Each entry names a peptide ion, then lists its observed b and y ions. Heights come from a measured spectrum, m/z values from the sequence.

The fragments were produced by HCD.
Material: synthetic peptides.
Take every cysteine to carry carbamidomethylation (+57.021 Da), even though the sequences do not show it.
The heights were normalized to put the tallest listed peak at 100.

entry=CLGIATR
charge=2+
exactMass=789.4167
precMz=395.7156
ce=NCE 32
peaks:
1) m/z 175.119: 16 = y1
2) m/z 274.122: 6 = b2
3) m/z 276.167: 4 = y2
4) m/z 331.143: 8 = b3
5) m/z 347.204: 17 = y3
6) m/z 460.288: 8 = y4
7) m/z 517.309: 100 = y5
8) m/z 630.393: 14 = y6

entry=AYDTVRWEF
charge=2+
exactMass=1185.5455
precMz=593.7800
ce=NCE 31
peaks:
1) m/z 166.086: 20 = y1
2) m/z 235.108: 19 = b2
3) m/z 350.135: 7 = b3
4) m/z 451.182: 4 = b4
5) m/z 637.309: 15 = y4
6) m/z 706.352: 8 = b6
7) m/z 736.378: 13 = y5
8) m/z 837.425: 33 = y6
9) m/z 892.431: 7 = b7
10) m/z 952.452: 100 = y7
11) m/z 1021.474: 11 = b8

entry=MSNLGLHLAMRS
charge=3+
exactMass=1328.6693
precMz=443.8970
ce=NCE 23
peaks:
1) m/z 106.050: 3 = y1
2) m/z 219.080: 8 = b2
3) m/z 262.151: 1 = y2
4) m/z 333.123: 2 = b3
5) m/z 357.689: 4 = y6++
6) m/z 377.189: 2 = b7++
7) m/z 393.191: 1 = y3
8) m/z 414.231: 1 = y7++
9) m/z 433.731: 1 = b8++
10) m/z 442.742: 15 = y8++
11) m/z 446.207: 1 = b4
12) m/z 464.229: 5 = y4
13) m/z 499.284: 11 = y9++
14) m/z 556.306: 37 = y10++
15) m/z 577.313: 4 = y5
16) m/z 599.822: 100 = y11++
17) m/z 714.372: 4 = y6
18) m/z 827.456: 1 = y7
19) m/z 884.477: 2 = y8

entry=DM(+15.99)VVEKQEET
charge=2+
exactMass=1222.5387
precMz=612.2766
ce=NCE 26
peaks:
1) m/z 120.066: 28 = y1
2) m/z 249.108: 9 = y2
3) m/z 263.070: 100 = b2
4) m/z 362.138: 62 = b3
5) m/z 378.151: 3 = y3
6) m/z 423.705: 3 = b7++
7) m/z 461.206: 24 = b4
8) m/z 488.226: 19 = b8++
9) m/z 506.209: 2 = y4
10) m/z 552.747: 29 = b9++
11) m/z 554.763: 2 = y9++
12) m/z 590.249: 12 = b5
13) m/z 634.304: 18 = y5
14) m/z 718.344: 2 = b6
15) m/z 763.347: 40 = y6
16) m/z 846.403: 13 = b7
17) m/z 862.415: 55 = y7
18) m/z 961.484: 42 = y8
19) m/z 975.445: 28 = b8
20) m/z 1104.488: 15 = b9

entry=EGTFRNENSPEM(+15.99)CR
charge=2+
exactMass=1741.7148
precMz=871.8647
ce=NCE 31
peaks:
1) m/z 175.119: 25 = y1
2) m/z 335.150: 17 = y2
3) m/z 482.185: 33 = y3
4) m/z 591.289: 27 = b5
5) m/z 708.280: 20 = y5
6) m/z 807.343: 100 = y13++
7) m/z 834.374: 37 = b7
8) m/z 909.355: 30 = y7
9) m/z 948.417: 23 = b8
10) m/z 1035.449: 48 = b9
11) m/z 1261.544: 68 = b11

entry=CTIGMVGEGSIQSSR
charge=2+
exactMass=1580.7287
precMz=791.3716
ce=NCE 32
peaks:
1) m/z 175.119: 8 = y1
2) m/z 262.086: 22 = b2
3) m/z 349.183: 6 = y3
4) m/z 375.170: 5 = b3
5) m/z 432.191: 13 = b4
6) m/z 477.242: 6 = y4
7) m/z 563.232: 3 = b5
8) m/z 590.326: 2 = y5
9) m/z 677.358: 2 = y6
10) m/z 734.379: 27 = y7
11) m/z 863.422: 13 = y8
12) m/z 920.443: 100 = y9
13) m/z 1019.512: 56 = y10
14) m/z 1150.552: 17 = y11
15) m/z 1207.574: 70 = y12
16) m/z 1320.658: 18 = y13

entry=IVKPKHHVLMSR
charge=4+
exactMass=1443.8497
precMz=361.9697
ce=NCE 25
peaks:
1) m/z 175.119: 11 = y1
2) m/z 262.151: 7 = y2
3) m/z 313.868: 5 = b8+++
4) m/z 368.875: 4 = y9+++
5) m/z 371.705: 6 = y6++
6) m/z 393.191: 22 = y3
7) m/z 411.573: 17 = y10+++
8) m/z 440.235: 19 = y7++
9) m/z 444.596: 35 = y11+++
10) m/z 470.298: 6 = b8++
11) m/z 504.282: 4 = y8++
12) m/z 506.276: 35 = y4
13) m/z 552.808: 100 = y9++
14) m/z 605.344: 11 = y5
15) m/z 616.856: 5 = y10++
16) m/z 742.403: 14 = y6
17) m/z 879.462: 10 = y7

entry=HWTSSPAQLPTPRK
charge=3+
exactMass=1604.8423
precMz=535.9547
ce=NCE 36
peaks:
1) m/z 147.113: 6 = y1
2) m/z 299.687: 7 = y5++
3) m/z 324.146: 21 = b2
4) m/z 348.659: 7 = b6++
5) m/z 356.229: 1 = y6++
6) m/z 384.177: 4 = b7++
7) m/z 400.267: 14 = y3
8) m/z 425.193: 5 = b3
9) m/z 501.314: 7 = y4
10) m/z 504.303: 1 = y9++
11) m/z 512.225: 1 = b4
12) m/z 598.367: 100 = y5
13) m/z 599.257: 37 = b5
14) m/z 711.451: 15 = y6
15) m/z 767.347: 19 = b7
16) m/z 839.510: 8 = y7
17) m/z 895.406: 15 = b8
18) m/z 910.547: 3 = y8
19) m/z 1007.600: 1 = y9

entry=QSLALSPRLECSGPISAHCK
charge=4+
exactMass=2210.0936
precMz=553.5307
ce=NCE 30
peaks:
1) m/z 147.113: 16 = y1
2) m/z 216.098: 13 = b2
3) m/z 222.605: 3 = y3++
4) m/z 301.639: 15 = y5++
5) m/z 307.143: 21 = y2
6) m/z 329.182: 8 = b3
7) m/z 400.219: 5 = b4
8) m/z 406.708: 61 = y7++
9) m/z 435.219: 25 = y8++
10) m/z 444.202: 31 = y3
11) m/z 478.735: 7 = y9++
12) m/z 515.240: 27 = y4
13) m/z 537.929: 28 = y14+++
14) m/z 548.311: 9 = b10++
15) m/z 558.750: 4 = y10++
16) m/z 566.940: 63 = y15+++
17) m/z 602.271: 100 = y5
18) m/z 604.635: 39 = y16+++
19) m/z 628.314: 35 = y17+++
20) m/z 628.327: 35 = b11++
21) m/z 671.843: 7 = b12++
22) m/z 689.003: 5 = b19+++
23) m/z 700.354: 12 = b13++
24) m/z 715.356: 33 = y6
25) m/z 806.390: 35 = y14++
26) m/z 812.408: 33 = y7
27) m/z 849.906: 35 = y15++
28) m/z 869.430: 15 = y8
29) m/z 906.448: 18 = y16++
30) m/z 941.967: 15 = y17++
31) m/z 956.462: 7 = y9

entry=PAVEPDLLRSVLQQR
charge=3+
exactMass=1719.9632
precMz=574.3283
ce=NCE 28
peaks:
1) m/z 169.097: 44 = b2
2) m/z 175.119: 3 = y1
3) m/z 268.166: 15 = b3
4) m/z 397.208: 15 = b4
5) m/z 431.236: 1 = y3
6) m/z 544.320: 2 = y4
7) m/z 556.849: 19 = y9++
8) m/z 589.332: 1 = b11++
9) m/z 609.288: 3 = b6
10) m/z 614.362: 2 = y10++
11) m/z 662.888: 69 = y11++
12) m/z 727.410: 46 = y12++
13) m/z 730.421: 1 = y6
14) m/z 776.944: 100 = y13++
15) m/z 812.462: 63 = y14++

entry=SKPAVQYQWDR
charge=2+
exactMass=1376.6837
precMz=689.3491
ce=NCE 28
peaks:
1) m/z 175.119: 6 = y1
2) m/z 216.134: 20 = b2
3) m/z 290.146: 1 = y2
4) m/z 313.187: 1 = b3
5) m/z 384.224: 1 = b4
6) m/z 476.225: 3 = y3
7) m/z 483.293: 2 = b5
8) m/z 497.741: 1 = y7++
9) m/z 581.786: 100 = y9++
10) m/z 604.284: 4 = y4
11) m/z 611.351: 1 = b6
12) m/z 645.833: 3 = y10++
13) m/z 767.347: 12 = y5
14) m/z 895.406: 18 = y6
15) m/z 902.473: 1 = b8
16) m/z 994.474: 14 = y7
17) m/z 1065.511: 9 = y8
18) m/z 1162.564: 62 = y9
19) m/z 1203.579: 1 = b10